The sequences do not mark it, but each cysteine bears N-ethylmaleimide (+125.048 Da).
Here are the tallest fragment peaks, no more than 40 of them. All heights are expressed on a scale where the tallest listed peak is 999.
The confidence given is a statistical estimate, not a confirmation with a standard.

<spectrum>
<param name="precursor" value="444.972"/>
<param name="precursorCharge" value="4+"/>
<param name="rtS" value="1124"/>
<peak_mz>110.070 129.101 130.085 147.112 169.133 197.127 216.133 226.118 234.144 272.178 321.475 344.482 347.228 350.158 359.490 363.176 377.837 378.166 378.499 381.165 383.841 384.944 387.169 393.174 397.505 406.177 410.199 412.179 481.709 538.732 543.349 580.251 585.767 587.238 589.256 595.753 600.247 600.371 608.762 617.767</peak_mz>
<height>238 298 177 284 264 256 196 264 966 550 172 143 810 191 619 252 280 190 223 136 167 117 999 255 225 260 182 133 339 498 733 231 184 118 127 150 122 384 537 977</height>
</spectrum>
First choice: PQHVM[+15.9949]THDNTGPVISK
ID confidence: likely
Alternatives: PQHVMTH[+15.9949]DNTGPVISK, long shot
The peaks do not settle the modification site.
Marked peaks under the best match: y(1) at 147.11 | y(2) at 234.14 | y(3) at 347.23 | y(5) at 543.35 | y(5) 2+ at 272.18 | y(6) at 600.37 | b(2) at 226.12 | b(3) at 363.18 | b(8) 2+ at 481.71 | b(8) 3+ at 321.48 | b(9) 2+ at 538.73 | b(9) 3+ at 359.49 | b(10) 2+ at 589.26 | b(10) 3+ at 393.17 | b(11) 2+ at 617.77 | b(11) 3+ at 412.18 | y(1)-H2O at 129.10 | y(1)-NH3 at 130.09 | y(2)-H2O at 216.13 | b(10)-H2O 2+ at 580.25 | b(11)-H2O 2+ at 608.76 | internal-PV-CO at 169.13 | internal-PV at 197.13 | imm(H) at 110.07

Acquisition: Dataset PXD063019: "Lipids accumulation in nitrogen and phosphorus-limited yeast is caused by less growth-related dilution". Species in the dataset: Yarrowia lipolytica and Rhodotorula toruloides. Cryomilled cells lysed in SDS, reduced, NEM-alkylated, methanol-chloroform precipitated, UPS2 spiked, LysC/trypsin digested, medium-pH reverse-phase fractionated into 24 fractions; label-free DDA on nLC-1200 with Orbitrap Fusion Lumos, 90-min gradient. Digestion: trypsin. Fragment ions were generated by HCD.